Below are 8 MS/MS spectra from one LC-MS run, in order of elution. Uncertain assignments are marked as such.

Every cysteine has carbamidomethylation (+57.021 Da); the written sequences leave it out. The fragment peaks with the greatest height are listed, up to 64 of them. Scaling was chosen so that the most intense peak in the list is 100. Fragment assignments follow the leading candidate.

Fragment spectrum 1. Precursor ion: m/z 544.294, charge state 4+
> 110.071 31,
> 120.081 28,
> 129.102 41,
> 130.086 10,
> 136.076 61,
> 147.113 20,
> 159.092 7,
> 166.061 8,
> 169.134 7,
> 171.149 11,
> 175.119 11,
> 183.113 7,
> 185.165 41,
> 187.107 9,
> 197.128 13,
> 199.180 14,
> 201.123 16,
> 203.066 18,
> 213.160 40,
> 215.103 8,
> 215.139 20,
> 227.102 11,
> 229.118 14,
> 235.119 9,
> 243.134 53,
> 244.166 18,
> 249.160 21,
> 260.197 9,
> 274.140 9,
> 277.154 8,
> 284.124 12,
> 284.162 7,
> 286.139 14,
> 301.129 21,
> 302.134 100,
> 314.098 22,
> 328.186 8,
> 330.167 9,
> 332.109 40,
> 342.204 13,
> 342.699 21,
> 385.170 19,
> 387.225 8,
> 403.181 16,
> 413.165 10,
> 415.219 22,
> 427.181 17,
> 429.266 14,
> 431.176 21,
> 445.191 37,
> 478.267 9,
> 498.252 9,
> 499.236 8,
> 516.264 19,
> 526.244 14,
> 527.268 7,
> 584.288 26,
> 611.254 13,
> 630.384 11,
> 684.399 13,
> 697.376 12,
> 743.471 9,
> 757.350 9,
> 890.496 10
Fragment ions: 147.113 -> y1 | 244.166 -> y2 | 684.399 -> y6 | 342.699 -> y6^2+ | 277.154 -> b2 | 129.102 -> y1-H2O | 130.086 -> y1-NH3 | 328.186 -> y3-NH3 | 249.160 -> a2 | 136.076 -> imm. Y
Possible sequences:
1) YLLDKDDTKDIGLPEITPK: 60%
Another precursor seems to contribute: YHIDLDPHFNDILGQHSR (4+), giving 175.119 -> y1 | 301.129 -> b2 | 527.268 -> y4 | 584.288 -> y5 | 697.376 -> y6 | 757.350 -> b6

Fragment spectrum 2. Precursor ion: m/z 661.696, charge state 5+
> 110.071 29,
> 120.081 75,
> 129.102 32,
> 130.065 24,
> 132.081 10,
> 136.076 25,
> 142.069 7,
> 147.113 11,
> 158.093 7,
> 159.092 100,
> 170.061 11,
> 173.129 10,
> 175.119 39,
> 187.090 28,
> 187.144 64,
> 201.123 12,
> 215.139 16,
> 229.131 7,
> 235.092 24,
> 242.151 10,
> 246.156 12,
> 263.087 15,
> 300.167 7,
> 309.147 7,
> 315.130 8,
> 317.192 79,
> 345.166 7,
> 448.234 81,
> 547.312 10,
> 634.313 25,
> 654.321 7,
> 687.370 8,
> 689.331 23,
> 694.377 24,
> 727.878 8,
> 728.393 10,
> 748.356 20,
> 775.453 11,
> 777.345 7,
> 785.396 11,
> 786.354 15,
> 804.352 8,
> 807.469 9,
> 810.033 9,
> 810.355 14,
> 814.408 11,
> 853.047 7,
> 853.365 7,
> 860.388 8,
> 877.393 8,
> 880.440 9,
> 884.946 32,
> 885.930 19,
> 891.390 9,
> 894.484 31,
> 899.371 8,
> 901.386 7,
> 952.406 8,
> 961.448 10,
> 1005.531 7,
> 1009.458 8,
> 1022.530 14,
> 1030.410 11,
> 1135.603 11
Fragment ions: 175.119 -> y1 | 246.156 -> y2 | 317.192 -> y3 | 448.234 -> y4 | 634.313 -> y5 | 748.356 -> y6 | 877.393 -> y7 | 263.087 -> b2 | 901.386 -> b7 | 1030.410 -> b8 | 786.354 -> b18^3+ | 810.033 -> b19^3+ | 853.047 -> b20^3+ | 158.093 -> y1-NH3 | 229.131 -> y2-NH3 | 300.167 -> y3-NH3 | 309.147 -> y5-NH3^2+ | 860.388 -> y7-NH3 | 952.406 -> y15-NH3^2+ | 961.448 -> b15-H2O^2+ | 235.092 -> a2 | 242.151 -> int LQ | 315.130 -> int AEN | 110.071 -> imm. H | 120.081 -> imm. F | 159.092 -> imm. W
Possible sequences:
1) MMLDHCLELQLFHRDCEQAENWMAAR: 90%

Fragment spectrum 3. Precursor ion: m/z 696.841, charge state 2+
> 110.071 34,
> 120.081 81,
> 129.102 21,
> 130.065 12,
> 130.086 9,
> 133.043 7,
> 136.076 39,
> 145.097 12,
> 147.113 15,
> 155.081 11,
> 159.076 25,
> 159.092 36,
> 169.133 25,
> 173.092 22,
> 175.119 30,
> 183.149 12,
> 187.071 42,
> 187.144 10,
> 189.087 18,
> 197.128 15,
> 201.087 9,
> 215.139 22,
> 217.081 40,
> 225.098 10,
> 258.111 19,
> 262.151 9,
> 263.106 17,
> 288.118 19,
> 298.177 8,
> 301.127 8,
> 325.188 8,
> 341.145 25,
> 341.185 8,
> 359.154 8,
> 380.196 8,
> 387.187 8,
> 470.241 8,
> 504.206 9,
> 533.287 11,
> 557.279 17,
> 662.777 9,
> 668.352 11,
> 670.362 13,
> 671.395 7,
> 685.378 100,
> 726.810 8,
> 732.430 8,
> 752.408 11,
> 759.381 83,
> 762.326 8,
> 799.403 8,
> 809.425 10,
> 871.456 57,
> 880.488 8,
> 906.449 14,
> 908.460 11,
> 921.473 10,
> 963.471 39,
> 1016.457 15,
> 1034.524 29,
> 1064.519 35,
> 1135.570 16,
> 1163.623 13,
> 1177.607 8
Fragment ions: 175.119 -> y1 | 685.378 -> y5 | 871.456 -> y6 | 1034.524 -> y7 | 1135.570 -> y8 | 187.071 -> b2 | 258.111 -> b3 | 359.154 -> b4 | 668.352 -> y5-NH3 | 341.145 -> b4-H2O | 504.206 -> b5-H2O | 159.076 -> a2 | 325.188 -> int PLN | 136.076 -> imm. Y | 159.092 -> imm. W
Possible sequences:
1) DAATYWPLNWR: 90%

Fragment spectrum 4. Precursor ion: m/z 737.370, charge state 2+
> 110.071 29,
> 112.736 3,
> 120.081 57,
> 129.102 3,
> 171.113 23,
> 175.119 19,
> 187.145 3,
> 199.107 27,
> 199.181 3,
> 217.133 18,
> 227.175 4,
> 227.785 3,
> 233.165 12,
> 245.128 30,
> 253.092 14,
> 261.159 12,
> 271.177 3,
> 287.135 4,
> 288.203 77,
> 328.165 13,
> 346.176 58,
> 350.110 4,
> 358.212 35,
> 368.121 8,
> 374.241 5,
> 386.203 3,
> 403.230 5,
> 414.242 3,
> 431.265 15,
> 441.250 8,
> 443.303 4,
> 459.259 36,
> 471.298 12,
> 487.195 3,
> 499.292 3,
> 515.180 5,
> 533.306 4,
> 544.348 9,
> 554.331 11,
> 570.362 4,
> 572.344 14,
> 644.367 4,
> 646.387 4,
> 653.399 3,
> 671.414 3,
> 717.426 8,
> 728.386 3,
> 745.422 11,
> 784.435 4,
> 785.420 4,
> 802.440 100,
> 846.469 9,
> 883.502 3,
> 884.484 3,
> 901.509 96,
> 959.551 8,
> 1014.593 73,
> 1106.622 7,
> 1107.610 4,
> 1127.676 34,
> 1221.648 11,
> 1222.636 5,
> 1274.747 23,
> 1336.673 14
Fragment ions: 175.119 -> y1 | 288.203 -> y2 | 533.306 -> y5 | 646.387 -> y6 | 717.426 -> y7 | 846.469 -> y8 | 959.551 -> y9 | 1106.622 -> y10 | 1221.648 -> y11 | 1336.673 -> y12 | 253.092 -> b2 | 368.121 -> b3 | 271.177 -> y2-NH3 | 350.110 -> b3-H2O | 110.071 -> imm. H | 120.081 -> imm. F
Possible sequences:
1) HDDFLEAISSALR: 99%
Another precursor seems to contribute: TPFLLVGTQIDLR (2+), giving 199.107 -> b2 | 346.176 -> b3 | 403.230 -> y3 | 459.259 -> b4 | 572.344 -> b5 | 671.414 -> b6 | 745.422 -> y6 | 802.440 -> y7 | 901.509 -> y8 | 1014.593 -> y9 | 1127.676 -> y10 | 1274.747 -> y11

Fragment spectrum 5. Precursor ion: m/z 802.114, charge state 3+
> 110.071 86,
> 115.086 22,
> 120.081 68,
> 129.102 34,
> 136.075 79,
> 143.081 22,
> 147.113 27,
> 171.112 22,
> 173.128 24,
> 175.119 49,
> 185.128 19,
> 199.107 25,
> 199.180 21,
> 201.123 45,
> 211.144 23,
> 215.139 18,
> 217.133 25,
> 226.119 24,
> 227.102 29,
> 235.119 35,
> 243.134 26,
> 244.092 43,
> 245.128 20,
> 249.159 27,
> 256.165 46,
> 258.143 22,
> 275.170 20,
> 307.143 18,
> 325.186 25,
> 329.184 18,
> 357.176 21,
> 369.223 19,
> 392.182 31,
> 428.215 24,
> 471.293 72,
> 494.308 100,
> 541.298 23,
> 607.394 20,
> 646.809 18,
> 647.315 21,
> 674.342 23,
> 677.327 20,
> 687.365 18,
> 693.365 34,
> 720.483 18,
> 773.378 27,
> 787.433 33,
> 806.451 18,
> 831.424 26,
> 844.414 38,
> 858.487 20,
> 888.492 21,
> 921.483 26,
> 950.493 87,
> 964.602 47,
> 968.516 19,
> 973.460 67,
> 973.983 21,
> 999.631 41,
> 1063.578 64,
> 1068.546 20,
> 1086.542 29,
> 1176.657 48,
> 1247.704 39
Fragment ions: 147.113 -> y1 | 494.308 -> y4 | 607.394 -> y5 | 720.483 -> y6 | 964.602 -> y8 | 143.081 -> b2 | 256.165 -> b3 | 129.102 -> y1-H2O | 115.086 -> a2 | 471.293 -> int PFLL | 110.071 -> imm. H | 120.081 -> imm. F | 136.075 -> imm. Y
Possible sequences:
1) AALLNAVLHSAYSEPFLLPHLK: 90%

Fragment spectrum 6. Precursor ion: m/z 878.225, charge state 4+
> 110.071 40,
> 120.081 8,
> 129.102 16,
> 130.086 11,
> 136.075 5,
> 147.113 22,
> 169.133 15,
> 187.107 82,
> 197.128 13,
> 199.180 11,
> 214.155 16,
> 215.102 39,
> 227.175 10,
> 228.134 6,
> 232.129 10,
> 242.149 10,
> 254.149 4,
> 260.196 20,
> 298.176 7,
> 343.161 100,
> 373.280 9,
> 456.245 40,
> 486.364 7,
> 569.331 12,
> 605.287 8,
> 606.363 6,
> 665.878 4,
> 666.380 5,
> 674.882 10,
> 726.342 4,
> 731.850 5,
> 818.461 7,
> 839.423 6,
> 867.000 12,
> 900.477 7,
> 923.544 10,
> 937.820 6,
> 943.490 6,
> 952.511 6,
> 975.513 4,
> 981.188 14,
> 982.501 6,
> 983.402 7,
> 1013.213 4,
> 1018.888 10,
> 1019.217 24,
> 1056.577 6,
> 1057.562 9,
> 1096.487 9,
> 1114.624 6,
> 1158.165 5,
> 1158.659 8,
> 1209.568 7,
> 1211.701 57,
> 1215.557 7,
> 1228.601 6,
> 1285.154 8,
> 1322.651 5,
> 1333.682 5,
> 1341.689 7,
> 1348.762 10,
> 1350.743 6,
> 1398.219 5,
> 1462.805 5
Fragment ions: 147.113 -> y1 | 260.196 -> y2 | 373.280 -> y3 | 486.364 -> y4 | 1211.701 -> y11 | 1348.762 -> y12 | 674.882 -> y12^2+ | 867.000 -> y16^2+ | 923.544 -> y17^2+ | 1158.165 -> y21^2+ | 900.477 -> y24^3+ | 943.490 -> y25^3+ | 981.188 -> y26^3+ | 1018.888 -> y27^3+ | 1056.577 -> y28^3+ | 215.102 -> b2 | 343.161 -> b3 | 456.245 -> b4 | 569.331 -> b5 | 129.102 -> y1-H2O | 130.086 -> y1-NH3 | 665.878 -> y12-H2O^2+ | 187.107 -> a2 | 199.180 -> int II-CO | 214.155 -> int QI-CO | 227.175 -> int II | 228.134 -> int VQ | 242.149 -> int QI | 110.071 -> imm. H | 666.380 -> y12-H2O^2+ isotope | 1019.217 -> y27^3+ isotope | 1158.659 -> y21^2+ isotope
Possible sequences:
1) DVQIILESCHNQNLLGTILHPNGNITELLLK: 99%

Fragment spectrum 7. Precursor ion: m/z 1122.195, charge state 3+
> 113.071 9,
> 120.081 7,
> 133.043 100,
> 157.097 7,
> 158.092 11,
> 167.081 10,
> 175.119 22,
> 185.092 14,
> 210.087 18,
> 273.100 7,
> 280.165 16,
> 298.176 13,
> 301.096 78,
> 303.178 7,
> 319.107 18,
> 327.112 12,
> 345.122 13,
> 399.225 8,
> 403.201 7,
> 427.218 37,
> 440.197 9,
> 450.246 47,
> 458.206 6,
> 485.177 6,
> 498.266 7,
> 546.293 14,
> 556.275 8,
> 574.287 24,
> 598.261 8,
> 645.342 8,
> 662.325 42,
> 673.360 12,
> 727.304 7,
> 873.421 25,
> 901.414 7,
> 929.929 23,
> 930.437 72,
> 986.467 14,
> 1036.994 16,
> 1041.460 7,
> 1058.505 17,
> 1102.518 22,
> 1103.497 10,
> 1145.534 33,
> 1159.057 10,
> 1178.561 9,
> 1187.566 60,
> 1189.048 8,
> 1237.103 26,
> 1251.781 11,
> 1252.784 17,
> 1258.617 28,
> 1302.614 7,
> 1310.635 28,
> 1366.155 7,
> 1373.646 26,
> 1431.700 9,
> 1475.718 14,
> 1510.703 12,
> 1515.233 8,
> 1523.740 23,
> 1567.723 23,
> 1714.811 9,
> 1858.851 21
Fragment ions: 175.119 -> y1 | 303.178 -> y2 | 450.246 -> y3 | 662.325 -> y5 | 873.421 -> y7 | 930.437 -> y8 | 1058.505 -> y9 | 1145.534 -> y10 | 1258.617 -> y11 | 1373.646 -> y12 | 1510.703 -> y13 | 1567.723 -> y14 | 901.414 -> y16^2+ | 1858.851 -> y17 | 929.929 -> y17^2+ | 986.467 -> y18^2+ | 1036.994 -> y19^2+ | 1102.518 -> y20^2+ | 1159.057 -> y21^2+ | 1187.566 -> y22^2+ | 1237.103 -> y23^2+ | 1310.635 -> y24^2+ | 1431.700 -> y26^2+ | 1523.740 -> y28^2+ | 319.107 -> b3 | 158.092 -> y1-NH3 | 1178.561 -> y22-H2O^2+ | 1366.155 -> y25-H2O^2+ | 1515.233 -> y28-NH3^2+ | 301.096 -> b3-H2O | 485.177 -> b5-H2O | 598.261 -> b6-H2O | 727.304 -> b7-H2O | 157.097 -> int VG | 167.081 -> int PS-H2O | 185.092 -> int PS | 280.165 -> int PSL-H2O | 298.176 -> int PSL | 327.112 -> int SCP-H2O | 345.122 -> int SCP | 403.201 -> int GLMT | 427.218 -> int PSLE | 458.206 -> int CPSL | 574.287 -> int PSLEF | 673.360 -> int PSLEFV | 120.081 -> imm. F | 133.043 -> imm. C(cam)
Possible sequences:
1) ASCPSLEFVGLMTIGSFGHDLSQGPNPDFQR: 99%

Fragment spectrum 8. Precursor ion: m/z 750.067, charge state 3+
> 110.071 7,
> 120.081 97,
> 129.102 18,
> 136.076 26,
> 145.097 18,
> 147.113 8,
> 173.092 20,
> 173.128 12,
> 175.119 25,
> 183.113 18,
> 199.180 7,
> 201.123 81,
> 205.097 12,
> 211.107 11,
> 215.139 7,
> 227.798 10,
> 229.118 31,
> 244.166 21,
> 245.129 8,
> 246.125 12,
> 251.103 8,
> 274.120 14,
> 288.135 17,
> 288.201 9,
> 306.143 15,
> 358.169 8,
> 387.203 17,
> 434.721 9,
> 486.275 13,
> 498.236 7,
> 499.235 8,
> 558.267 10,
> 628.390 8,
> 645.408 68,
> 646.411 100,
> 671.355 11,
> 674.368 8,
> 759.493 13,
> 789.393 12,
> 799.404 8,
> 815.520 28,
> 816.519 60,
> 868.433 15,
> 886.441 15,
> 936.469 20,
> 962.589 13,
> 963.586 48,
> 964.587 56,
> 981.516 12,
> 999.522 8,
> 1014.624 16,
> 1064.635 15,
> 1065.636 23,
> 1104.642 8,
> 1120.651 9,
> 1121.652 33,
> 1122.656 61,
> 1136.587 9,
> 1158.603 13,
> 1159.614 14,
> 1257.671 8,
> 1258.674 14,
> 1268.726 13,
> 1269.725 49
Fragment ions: 147.113 -> y1 | 244.166 -> y2 | 674.368 -> y6 | 789.393 -> y7 | 936.469 -> y8 | 1136.587 -> y10 | 558.267 -> b5 | 671.355 -> b6 | 799.404 -> b7 | 886.441 -> b8 | 999.522 -> b9 | 129.102 -> y1-H2O | 868.433 -> b8-H2O | 434.721 -> b8-H2O^2+ | 981.516 -> b9-H2O | 110.071 -> imm. H | 120.081 -> imm. F
Possible sequences:
1) TTHFALQSLLSLFDSTELPK: 99%

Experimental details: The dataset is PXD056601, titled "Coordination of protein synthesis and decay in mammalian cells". Sample source (organism): Mus musculus. Enzyme: trypsin. Fragmentation by HCD; spectra measured on Orbitrap Exploris 480.